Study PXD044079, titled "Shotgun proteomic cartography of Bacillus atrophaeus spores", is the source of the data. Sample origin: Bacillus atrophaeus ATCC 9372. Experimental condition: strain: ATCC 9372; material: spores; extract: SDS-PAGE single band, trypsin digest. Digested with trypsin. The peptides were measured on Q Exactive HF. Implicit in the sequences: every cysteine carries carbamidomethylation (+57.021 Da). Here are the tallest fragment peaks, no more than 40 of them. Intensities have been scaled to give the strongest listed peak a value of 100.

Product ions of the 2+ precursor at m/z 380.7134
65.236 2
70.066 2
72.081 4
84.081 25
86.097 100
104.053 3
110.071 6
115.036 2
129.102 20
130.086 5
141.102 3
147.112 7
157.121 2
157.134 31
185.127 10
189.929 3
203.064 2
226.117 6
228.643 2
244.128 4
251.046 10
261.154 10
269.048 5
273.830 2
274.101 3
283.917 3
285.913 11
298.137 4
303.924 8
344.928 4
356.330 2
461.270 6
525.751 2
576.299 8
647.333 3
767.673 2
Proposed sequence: LADSLNK (confident, 99%)
Modifications: none | Elemental formula: C32H57N9O12 | Calculated monoisotopic mass: 759.4127 Da | Protein match: Serine hydroxymethyltransferase (glyA, A0ABM5M243) | Position in protein: 292-298 | Measured neutral mass: 759.412 Da | Stretches of unproven order: S4-L5
Matched peaks:
K-NH3 immonium 84.081
L/I immonium 86.097
y1-H2O 129.102
y1-NH3 130.086
y1 147.112
a2 157.134
b2 185.127
internal DS 203.064
y2-NH3 244.128
y2 261.154
internal ADS 274.101
y4 461.270
y5 576.299
y6 647.333